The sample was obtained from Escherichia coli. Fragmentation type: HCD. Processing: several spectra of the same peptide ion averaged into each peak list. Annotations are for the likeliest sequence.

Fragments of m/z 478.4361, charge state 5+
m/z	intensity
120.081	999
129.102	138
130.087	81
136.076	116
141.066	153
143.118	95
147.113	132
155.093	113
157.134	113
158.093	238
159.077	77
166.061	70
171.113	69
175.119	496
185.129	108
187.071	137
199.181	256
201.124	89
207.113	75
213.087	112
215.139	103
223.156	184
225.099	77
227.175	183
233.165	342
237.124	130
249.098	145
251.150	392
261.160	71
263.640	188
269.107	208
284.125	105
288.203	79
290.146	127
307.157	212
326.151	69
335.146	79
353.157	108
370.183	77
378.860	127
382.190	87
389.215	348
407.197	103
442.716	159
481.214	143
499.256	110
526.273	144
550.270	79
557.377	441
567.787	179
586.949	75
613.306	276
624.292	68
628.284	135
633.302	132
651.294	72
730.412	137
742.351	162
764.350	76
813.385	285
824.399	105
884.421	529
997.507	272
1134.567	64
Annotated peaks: 175.119 y1, 290.146 y2, 389.215 y3, 526.273 y4, 263.640 y4 2+, 613.306 y5, 307.157 y5 2+, 742.351 y6, 813.385 y7, 407.197 y7 2+, 884.421 y8, 442.716 y8 2+, 997.507 y9, 499.256 y9 2+, 1134.567 y10, 567.787 y10 2+, 378.860 y10 3+, 261.160 b2, 158.093 y1-NH3, 233.165 a2, 143.118 internal AV-CO, 157.134 internal LA-CO, 159.077 internal DA-CO, 171.113 internal AV, 185.129 internal LA, 187.071 internal DA, 213.087 internal PD, 223.156 internal HL-CO, 225.099 internal SH, 251.150 internal HL, 284.125 internal PDA, 120.081 F immonium
What it could be:
* IFAQHQPDAVM[Oxidation]HLAAESHVDR: probable
Chemical formula: C103H158N32O32S; Calculated monoisotopic mass: 2387.1441 Da; Intensity explained: 64%; Bonds covered: 11 of 20; Species: Escherichia coli; Stretches of unproven order: I1-F2, A3-M11